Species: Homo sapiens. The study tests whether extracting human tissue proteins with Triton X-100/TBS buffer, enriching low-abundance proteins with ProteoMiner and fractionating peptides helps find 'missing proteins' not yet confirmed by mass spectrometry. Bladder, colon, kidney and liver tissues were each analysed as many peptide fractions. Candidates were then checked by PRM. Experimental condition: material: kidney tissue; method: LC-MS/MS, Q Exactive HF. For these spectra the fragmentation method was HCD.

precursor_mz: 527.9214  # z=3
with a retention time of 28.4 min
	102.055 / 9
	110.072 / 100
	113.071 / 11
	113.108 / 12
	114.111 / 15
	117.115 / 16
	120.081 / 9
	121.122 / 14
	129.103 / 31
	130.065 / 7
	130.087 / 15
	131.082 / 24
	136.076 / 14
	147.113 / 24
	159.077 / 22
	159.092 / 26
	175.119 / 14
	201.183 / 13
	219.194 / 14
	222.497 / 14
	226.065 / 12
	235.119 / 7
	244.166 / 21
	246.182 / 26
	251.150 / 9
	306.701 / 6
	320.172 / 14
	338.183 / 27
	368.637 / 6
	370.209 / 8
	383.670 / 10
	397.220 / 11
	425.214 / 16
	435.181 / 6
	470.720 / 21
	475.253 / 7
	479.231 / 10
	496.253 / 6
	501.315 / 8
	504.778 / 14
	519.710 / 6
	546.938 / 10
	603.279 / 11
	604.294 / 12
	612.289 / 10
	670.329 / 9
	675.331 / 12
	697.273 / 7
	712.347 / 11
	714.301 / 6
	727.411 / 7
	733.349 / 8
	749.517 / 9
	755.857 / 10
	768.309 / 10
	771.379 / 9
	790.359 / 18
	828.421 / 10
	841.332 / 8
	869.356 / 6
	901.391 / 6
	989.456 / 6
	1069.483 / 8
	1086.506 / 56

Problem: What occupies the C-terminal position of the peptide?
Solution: Lysine (K)

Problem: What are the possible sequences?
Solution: ASSLHPAQDAENDVK (confidence 99%)

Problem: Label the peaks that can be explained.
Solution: y1 at 147.113 | y2 at 246.182 | y4 at 475.253 | y5 at 604.294 | y6 at 675.331 | y7 at 790.359 | y9 at 989.456 | y10 at 1086.506 | y11^2 at 612.289 | y13^2 at 712.347 | y14^2 at 755.857 | b2 at 159.077 | b5 at 496.253 | y1-H2O at 129.103 | y1-NH3 at 130.087 | y8-NH3 at 901.391 | y10-NH3 at 1069.483 | y11-H2O^2 at 603.279 | a2 at 131.082 | int. HP at 235.119 | int. LH at 251.150 | int. SLH-H2O at 320.172 | int. SLH at 338.183 | int. SSLH at 425.214 | imm E at 102.055 | imm H at 110.072

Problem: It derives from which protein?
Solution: Probable ATP-dependent RNA helicase DDX60 (DDX60, Q8IY21), residues 708 to 722.

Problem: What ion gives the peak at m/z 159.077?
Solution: The ion b2 gives the peak at m/z 159.077; it corresponds to the first 2 residues (AS), charge 1+.

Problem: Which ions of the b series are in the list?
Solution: b2 and b5.